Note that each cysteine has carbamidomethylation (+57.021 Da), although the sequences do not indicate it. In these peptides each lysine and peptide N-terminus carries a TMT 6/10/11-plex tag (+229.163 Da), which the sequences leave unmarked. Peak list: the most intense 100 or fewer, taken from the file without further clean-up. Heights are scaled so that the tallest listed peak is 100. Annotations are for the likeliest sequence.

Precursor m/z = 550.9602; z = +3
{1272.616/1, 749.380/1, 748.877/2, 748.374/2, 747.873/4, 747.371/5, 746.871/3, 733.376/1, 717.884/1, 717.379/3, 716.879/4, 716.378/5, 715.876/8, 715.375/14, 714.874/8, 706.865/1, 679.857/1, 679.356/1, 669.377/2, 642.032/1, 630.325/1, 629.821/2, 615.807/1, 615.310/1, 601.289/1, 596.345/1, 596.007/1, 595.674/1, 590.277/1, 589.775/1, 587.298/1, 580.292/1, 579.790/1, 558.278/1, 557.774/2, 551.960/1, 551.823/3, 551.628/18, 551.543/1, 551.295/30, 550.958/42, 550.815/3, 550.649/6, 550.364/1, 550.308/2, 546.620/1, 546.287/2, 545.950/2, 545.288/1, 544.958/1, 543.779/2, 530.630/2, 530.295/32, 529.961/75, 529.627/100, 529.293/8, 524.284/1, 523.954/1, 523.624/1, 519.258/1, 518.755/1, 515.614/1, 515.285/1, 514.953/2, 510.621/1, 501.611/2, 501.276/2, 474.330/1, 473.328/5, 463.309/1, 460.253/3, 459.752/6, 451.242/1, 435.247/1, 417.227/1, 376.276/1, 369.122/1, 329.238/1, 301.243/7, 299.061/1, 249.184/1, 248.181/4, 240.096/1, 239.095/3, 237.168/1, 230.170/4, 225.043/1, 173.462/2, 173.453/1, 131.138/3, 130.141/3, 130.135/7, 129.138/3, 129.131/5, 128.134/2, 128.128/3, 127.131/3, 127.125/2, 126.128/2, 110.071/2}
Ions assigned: nothing assigned
Best hit: no confident match

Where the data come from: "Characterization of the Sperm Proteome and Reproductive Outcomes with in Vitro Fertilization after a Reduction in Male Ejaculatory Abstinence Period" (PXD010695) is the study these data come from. Biological source: Homo sapiens. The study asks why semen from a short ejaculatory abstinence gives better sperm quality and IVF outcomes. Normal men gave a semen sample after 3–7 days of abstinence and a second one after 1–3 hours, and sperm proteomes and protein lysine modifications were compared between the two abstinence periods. Conditions of this sample: material: sperm from semen; clinical group: normal. The peptides result from digestion with trypsin. The instrument in this experiment was Orbitrap Fusion; ions were fragmented by HCD.